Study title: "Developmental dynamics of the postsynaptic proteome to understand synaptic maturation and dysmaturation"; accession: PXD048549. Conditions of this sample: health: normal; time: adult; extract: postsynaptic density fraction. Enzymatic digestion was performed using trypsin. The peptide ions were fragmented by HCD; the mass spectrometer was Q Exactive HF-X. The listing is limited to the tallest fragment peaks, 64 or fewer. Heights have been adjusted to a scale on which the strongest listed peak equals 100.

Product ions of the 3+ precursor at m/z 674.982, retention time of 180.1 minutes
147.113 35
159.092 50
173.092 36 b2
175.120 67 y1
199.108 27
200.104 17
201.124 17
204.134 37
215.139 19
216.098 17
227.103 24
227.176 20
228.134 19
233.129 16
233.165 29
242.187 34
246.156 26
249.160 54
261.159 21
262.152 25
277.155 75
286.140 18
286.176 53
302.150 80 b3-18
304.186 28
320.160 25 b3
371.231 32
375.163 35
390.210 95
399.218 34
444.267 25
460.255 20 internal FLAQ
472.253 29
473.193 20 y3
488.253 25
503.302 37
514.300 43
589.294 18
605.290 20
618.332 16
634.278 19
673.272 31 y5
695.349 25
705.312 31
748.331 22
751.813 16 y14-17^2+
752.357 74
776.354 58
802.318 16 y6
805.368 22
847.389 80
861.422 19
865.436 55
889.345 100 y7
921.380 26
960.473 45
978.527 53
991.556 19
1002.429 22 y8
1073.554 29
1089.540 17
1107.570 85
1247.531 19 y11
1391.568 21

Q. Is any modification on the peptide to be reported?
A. Yep: carboxymethylation on C17.

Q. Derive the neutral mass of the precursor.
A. The m/z less the proton mass (1.00728), all multiplied by 3, is 2021.924 Da.

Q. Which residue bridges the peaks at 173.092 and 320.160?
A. A residue mass of 147.068, that of phenylalanine (F), matches the observed gap of 147.068.

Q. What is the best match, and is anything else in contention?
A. ATFLAQGSGSTISEAEC[+58.0055]HR
Chance of being right: 90%
Lower-ranked matches: none

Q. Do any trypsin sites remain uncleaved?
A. Missed cleavages: none.